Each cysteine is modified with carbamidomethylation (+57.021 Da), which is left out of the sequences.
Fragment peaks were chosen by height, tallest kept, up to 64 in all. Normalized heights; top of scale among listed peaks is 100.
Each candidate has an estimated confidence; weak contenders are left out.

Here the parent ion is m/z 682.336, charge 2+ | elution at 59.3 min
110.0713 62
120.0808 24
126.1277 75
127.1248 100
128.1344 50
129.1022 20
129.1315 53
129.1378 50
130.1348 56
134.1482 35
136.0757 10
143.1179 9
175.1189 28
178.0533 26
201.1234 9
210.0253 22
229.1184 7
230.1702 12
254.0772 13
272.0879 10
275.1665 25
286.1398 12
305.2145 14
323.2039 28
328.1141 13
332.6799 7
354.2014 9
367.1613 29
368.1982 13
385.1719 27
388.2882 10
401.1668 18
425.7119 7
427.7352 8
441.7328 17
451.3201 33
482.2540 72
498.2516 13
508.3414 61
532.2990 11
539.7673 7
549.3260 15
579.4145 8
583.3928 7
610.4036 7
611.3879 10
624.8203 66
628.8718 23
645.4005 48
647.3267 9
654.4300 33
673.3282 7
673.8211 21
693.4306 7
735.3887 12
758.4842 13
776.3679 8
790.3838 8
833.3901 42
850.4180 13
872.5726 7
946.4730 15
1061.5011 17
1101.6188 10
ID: N[Deamidated]GLDLGEDARFR - 0.99
Modified residues: deamidation on N1; Matched intensity: 26%; Taxon: Mus musculus; Order not shown by the fragments: G2-L3, G6-D8, A9-F11
Assigned peaks: [(175.1189, "y1+"), (549.3260, "y4+"), (850.4180, "y7+"), (425.7119, "y7++"), (482.2540, "y8++"), (539.7673, "y9++"), (624.8203, "y11++"), (286.1398, "b3+"), (401.1668, "b4+"), (532.2990, "y4-NH3+"), (647.3267, "y5-NH3+"), (776.3679, "y6-NH3+"), (833.3901, "y7-NH3+"), (946.4730, "y8-NH3+"), (1061.5011, "y9-NH3+"), (673.3282, "prec-H2O++"), (673.8211, "prec-NH3++"), (120.0808, "imm(F)")]

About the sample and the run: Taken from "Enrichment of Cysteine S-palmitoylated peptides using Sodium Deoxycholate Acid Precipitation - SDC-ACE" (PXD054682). The study covers Acyrthosiphon pisum and Mus musculus. Sample conditions: material: tissue membrane protein fraction (pooled TMT mix of six tissues); tmt channels: kidney, heart, brain, liver, brown adipose tissue, white adipose tissue (2 replicates each), tissue mixture; extract: SDC-ACE enriched de-palmitoylated peptides; method: TMTpro labelling, high pH RP fractionation, Orbitrap Exploris 480, HCD; fraction: high pH fraction 03. Protease used: trypsin. Fragmentation mode: HCD.